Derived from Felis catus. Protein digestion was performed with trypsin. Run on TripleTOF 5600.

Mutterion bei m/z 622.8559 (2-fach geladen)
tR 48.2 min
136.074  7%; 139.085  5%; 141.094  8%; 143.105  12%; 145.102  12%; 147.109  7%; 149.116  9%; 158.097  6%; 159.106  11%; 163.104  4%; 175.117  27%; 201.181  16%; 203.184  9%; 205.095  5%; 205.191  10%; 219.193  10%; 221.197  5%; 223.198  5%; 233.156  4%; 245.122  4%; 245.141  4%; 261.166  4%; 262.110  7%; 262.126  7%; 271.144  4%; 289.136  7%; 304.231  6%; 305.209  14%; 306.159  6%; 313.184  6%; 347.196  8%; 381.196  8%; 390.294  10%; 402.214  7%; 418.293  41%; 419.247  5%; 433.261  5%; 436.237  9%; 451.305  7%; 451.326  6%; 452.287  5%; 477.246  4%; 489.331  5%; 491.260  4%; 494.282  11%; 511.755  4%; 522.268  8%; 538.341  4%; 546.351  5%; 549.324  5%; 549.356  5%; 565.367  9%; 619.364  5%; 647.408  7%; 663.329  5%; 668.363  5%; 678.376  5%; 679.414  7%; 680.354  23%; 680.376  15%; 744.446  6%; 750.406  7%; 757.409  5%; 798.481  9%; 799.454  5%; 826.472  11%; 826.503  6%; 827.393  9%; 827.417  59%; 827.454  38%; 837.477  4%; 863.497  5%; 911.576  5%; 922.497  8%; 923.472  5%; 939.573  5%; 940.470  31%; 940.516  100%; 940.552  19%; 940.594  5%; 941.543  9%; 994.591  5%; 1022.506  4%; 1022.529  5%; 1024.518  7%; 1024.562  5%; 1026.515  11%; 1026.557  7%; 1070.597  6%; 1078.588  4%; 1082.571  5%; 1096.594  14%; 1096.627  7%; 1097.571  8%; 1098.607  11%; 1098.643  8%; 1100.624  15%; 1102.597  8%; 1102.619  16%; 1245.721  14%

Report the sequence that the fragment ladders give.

The precursor is at m/z 622.8559, its charge is 2+, and its neutral mass is 1243.697 Da.

y series from the C-terminal end, starting value H2O + H+ (19.018):
y1 175.117: +156.099 = R
y2 306.159: +131.042 = M
y3 419.247: +113.088 = L/I
y ion 680.354: +261.107 = possibly F + N
y ion 827.417: +147.063 = F
MH+ - last y ion: 417.29 = L/I with the terminal +304.21

b ions: N-terminus first, starting mass one proton (1.007):
b1 418.293: +417.286 = L/I with the terminal +304.21
b2 565.367: +147.074 = F
b ion 679.414: +114.047 = a gap consistent with N, or G + G
b ion 826.472: +147.058 = F
b ion 939.573: +113.101 = L/I
b ion 1070.597: +131.024 = M
Step from the last b ion to MH+ less water: 156.10 = R

So far the sequence reads [iTRAQ8plex]-LF[gap 114.047]FLMR, with masses in place of the unread parts. L stands for leucine or isoleucine, which have the same mass.

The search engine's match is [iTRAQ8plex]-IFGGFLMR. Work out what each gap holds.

The gap of 114.047 is GG, calculated 114.043.
Total: 1243.705 Da calculated, 1243.697 Da from the precursor.

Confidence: 99%
Peak assignments: 175.117 -> y(1)+, 289.136 -> y(2)-NH3+, 305.209 -> whole tag, 306.159 -> y(2)+, 390.294 -> a(1)+, 402.214 -> y(3)-NH3+, 418.293 -> b(1)+, 419.247 -> y(3)+, 565.367 -> b(2)+, 663.329 -> y(6)-NH3+, 679.414 -> b(4)+, 680.354 -> y(6)+, 798.481 -> a(5)+, 826.472 -> b(5)+, 827.417 -> y(7)+, 939.573 -> b(6)+, 1070.597 -> b(7)+